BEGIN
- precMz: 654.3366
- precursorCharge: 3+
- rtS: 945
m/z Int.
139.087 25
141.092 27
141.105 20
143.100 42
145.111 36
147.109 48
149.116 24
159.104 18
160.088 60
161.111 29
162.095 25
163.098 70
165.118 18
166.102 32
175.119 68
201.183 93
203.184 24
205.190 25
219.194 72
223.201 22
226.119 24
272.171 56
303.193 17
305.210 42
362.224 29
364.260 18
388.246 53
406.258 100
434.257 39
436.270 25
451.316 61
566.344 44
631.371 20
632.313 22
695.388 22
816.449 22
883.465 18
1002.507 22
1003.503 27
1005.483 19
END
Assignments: 451.316 y1 +K[iTRAQ8plex] | 566.344 y2 +D | 695.388 y3 +E | 883.465 y5 +ST | 406.258 b1 +[iTRAQ8plex]-T | 631.371 b3 +PQ | 816.449 b5 +GQ | 305.210 whole tag
Peptide candidates:
1. [iTRAQ8plex]-TPQGQFDSTEDK[iTRAQ8plex] | 99%
Modifications: an iTRAQ 8-plex tag on the N-terminus and an iTRAQ 8-plex tag on K12; Calculated monoisotopic mass: 1959.9999 Da; Mass error: -6.1 ppm; Intensity explained: 23%; Bonds covered: 7 of 11; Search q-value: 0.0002; Protein: Succinate dehydrogenase assembly factor 4, mitochondrial (A0A3Q1G7R5); Protein positions: 47-58; Species: Acanthochromis polyacanthus; Neutral mass: 1959.988 Da; Residues the ladder does not order: P2-Q3, G4-Q5, F6-D7, S8-T9

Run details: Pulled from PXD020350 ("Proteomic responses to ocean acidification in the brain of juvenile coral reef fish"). The sample analysed here came from Acanthochromis polyacanthus. Conditions of this sample: material: whole brain; time: juvenile, 5 weeks old; extract: protein, tryptic peptides, SCX fractionated; mixed channels: control and elevated CO2 (short-term, long-term, inter-generational) for sensitive and tolerant parental phenotypes. Peptides were produced with trypsin as the protease. What were the spectra measured on? Q Exactive HF.